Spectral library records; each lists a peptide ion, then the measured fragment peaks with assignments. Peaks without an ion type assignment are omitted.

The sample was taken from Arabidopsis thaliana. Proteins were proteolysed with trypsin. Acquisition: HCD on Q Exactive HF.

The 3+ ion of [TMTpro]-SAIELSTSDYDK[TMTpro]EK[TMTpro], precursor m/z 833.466
[136.076,6] imm. Y
[305.214,55] tag ion
[364.252,9] a1
[392.247,59] b1
[435.289,12] a2
[445.274,6] b2-H2O
[451.320,75] y1
[463.284,72] b2
[506.836,39] y3^2
[548.374,18] a3
[562.353,12] y2-H2O
[576.369,65] b3
[580.362,31] y2
[645.882,32] y5^2
[677.420,8] a4
[705.411,100] b4
[797.435,7] y8^2
[818.495,43] b5
[840.951,9] y9^2
[887.516,9] b6-H2O
[897.494,8] y10^2
[905.527,19] b6
[988.565,8] b7-H2O
[1006.579,6] b7
[1012.664,20] y3
[1024.541,7] b13^2
[1127.693,9] y4
[1208.634,28] b9
[1290.760,8] y5
[1486.728,16] b11
[1492.819,7] y7
[1593.869,7] y8
[1680.894,11] y9
P(correct): 0.99

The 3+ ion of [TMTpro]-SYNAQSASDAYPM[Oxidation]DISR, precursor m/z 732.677
[101.071,17] imm. Q
[136.075,43] imm. Y
[159.076,13] int. SA
[175.119,19] y1
[186.087,6] int. NA
[198.087,14] int. QS-H2O
[200.102,8] int. AQ
[203.066,7] int. SD
[216.098,5] int. QS
[262.150,9] y2
[274.103,8] int. ASD
[305.213,6] tag ion
[360.121,6] int. PM[Oxidation]D
[367.678,18] y6^2
[375.234,30] y3
[392.245,36] b1
[490.260,12] y4
[555.309,40] b2
[573.297,6] y5-CH4SO
[641.356,8] a3
[669.351,100] b3
[712.393,12] a4
[734.348,44] y6
[740.388,63] b4
[833.413,24] y7-CH4SO
[840.450,7] a5
[868.446,23] b5
[897.411,13] y7
[904.450,28] y8-CH4SO
[937.469,7] b6-H2O
[968.447,9] y8
[1019.476,14] y9-CH4SO
[1106.507,27] y10-CH4SO
[1170.510,7] y10
[1177.544,9] y11-CH4SO
P(correct): 0.99

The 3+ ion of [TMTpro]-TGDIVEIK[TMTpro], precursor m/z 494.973
[102.056,10] imm. E
[201.124,5] int. DI-CO
[229.119,5] int. DI
[305.214,16] tag ion
[406.262,10] b1
[451.320,69] y1
[463.284,3] b2
[564.405,23] y2
[578.311,100] b3
[663.401,7] a4
[675.437,4] y3-H2O
[691.395,49] b4
[693.450,12] y3
[762.473,2] a5
[790.463,10] b5
[919.508,5] b6
P(correct): 0.99